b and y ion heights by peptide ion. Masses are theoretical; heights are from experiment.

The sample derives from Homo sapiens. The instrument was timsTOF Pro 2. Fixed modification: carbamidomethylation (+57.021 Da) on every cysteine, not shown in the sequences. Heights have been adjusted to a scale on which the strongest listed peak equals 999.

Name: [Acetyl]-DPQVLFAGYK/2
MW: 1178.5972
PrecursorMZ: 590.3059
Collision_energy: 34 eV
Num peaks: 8
310.176 313 y2
367.198 559 y3
482.225 353 b4
595.309 281 b5
698.387 151 y6
813.414 892 b7
870.436 999 b8
1033.499 480 b9

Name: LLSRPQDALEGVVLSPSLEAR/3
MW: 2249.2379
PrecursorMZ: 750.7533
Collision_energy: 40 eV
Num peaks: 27
405.727 902 b7²⁺
441.246 765 b8²⁺
470.309 475 b4
488.283 653 y4
497.788 540 b9²⁺
562.309 169 b10²⁺
575.315 290 y5
590.820 999 b11²⁺
640.354 435 b12²⁺
672.367 806 y6
689.888 379 b13²⁺
695.420 403 b6
759.400 894 y7
810.447 72 b7
842.449 580 y16²⁺
872.484 733 y8
881.484 177 b8
938.531 274 b18²⁺
971.552 830 y9
994.568 572 b9
1070.620 72 y10
1123.611 121 b10
1127.642 193 y11
1180.632 346 b11
1256.684 234 y12
1279.700 314 b12
1378.769 201 b13

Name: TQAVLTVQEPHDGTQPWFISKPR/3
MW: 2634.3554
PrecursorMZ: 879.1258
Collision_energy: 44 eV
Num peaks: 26
230.114 430 b2
272.172 346 y2
301.151 474 b3
400.219 352 b4
487.299 547 y4
513.303 380 b5
515.795 524 y8²⁺
614.351 128 b6
716.373 519 y12²⁺
747.451 218 y6
784.902 999 y13²⁺
833.428 335 y14²⁺
897.950 586 y15²⁺
961.979 380 y16²⁺
970.520 301 b9
1011.513 285 y17²⁺
1030.583 285 y8
1062.037 787 y18²⁺
1118.555 307 b20²⁺
1118.579 463 y19²⁺
1168.113 458 y20²⁺
1203.632 703 y21²⁺
1204.632 642 b11
1316.711 296 y11
1376.680 240 b13
1665.850 145 y14

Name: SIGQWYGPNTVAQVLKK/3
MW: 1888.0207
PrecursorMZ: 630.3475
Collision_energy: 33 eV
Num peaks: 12
386.203 87 b4
388.292 295 y3
443.790 496 y8²⁺
487.360 597 y4
549.338 718 y10²⁺
577.848 999 y11²⁺
659.380 530 y12²⁺
752.420 590 y13²⁺
785.524 174 y7
844.960 731 y15²⁺
1154.689 396 y11
1317.753 235 y12

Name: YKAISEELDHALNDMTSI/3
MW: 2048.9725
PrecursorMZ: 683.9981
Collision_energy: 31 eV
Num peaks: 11
292.166 720 b2
363.203 392 b3
476.287 385 b4
685.851 364 b12²⁺
692.361 542 b6
800.386 385 b14²⁺
821.404 357 b7
865.906 999 b15²⁺
916.430 771 b16²⁺
959.946 428 b17²⁺
1049.515 157 b9

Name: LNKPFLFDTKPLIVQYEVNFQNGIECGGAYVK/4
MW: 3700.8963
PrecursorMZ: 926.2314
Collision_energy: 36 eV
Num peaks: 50
246.181 185 y2
356.229 132 b3
357.221 45 b6²⁺
377.681 163 y7²⁺
409.245 125 y3
442.203 270 y8²⁺
480.282 146 y4
498.745 157 y9²⁺
527.255 131 y10²⁺
537.303 134 y5
584.277 269 y11²⁺
594.325 407 y6
602.840 303 b10²⁺
648.306 274 y12²⁺
707.908 221 b12²⁺
713.434 72 b6
721.840 151 y13²⁺
754.355 454 y7
764.450 202 b13²⁺
778.862 202 y14²⁺
813.984 150 b14²⁺
828.396 248 y15²⁺
860.503 114 b7
878.014 144 b15²⁺
883.398 999 y8
959.545 212 b16²⁺
974.449 97 y17²⁺
975.530 144 b8
996.482 161 y9
1024.067 98 b17²⁺
1053.503 433 y10
1073.601 168 b18²⁺
1076.578 127 b9
1130.622 229 b19²⁺
1144.554 165 y20²⁺
1167.546 307 y11
1204.157 233 b20²⁺
1204.672 132 b10
1249.623 91 y22²⁺
1268.186 146 b21²⁺
1295.605 129 y12
1301.725 83 b11
1325.207 104 b22²⁺
1353.718 191 b23²⁺
1410.260 165 b24²⁺
1421.708 100 y25²⁺
1442.673 95 y13
1556.716 21 y14
1626.962 51 b14
1655.785 221 y15

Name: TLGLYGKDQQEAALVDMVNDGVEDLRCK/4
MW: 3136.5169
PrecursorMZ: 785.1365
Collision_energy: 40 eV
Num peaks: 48
215.139 216 b2
272.160 174 b3
385.245 382 b4
410.703 318 y6²⁺
463.245 318 y3
488.748 269 y8²⁺
488.759 329 b9²⁺
546.261 340 y9²⁺
548.308 484 b5
576.329 806 y4
603.283 272 y10²⁺
617.309 261 b11²⁺
652.817 454 y11²⁺
652.828 590 b12²⁺
688.346 553 b13²⁺
691.356 280 y5
718.337 360 y12²⁺
733.424 371 b7
744.888 435 b14²⁺
775.851 325 y13²⁺
794.422 129 b15²⁺
820.398 178 y6
825.385 337 y14²⁺
848.451 280 b8
881.927 212 y15²⁺
917.445 768 y16²⁺
917.456 227 b17²⁺
919.467 220 y7
952.964 246 y17²⁺
976.488 295 y8
976.510 163 b9
1017.485 999 y18²⁺
1081.514 125 y19²⁺
1081.525 340 b20²⁺
1091.515 284 y9
1104.568 38 b10
1145.544 307 y20²⁺
1203.057 344 y21²⁺
1205.558 526 y10
1295.615 276 y23²⁺
1304.626 98 y11
1304.648 189 b12
1375.685 76 b13
1377.147 159 y24²⁺
1435.667 79 y12
1488.769 79 b14
1550.694 382 y13
1649.762 220 y14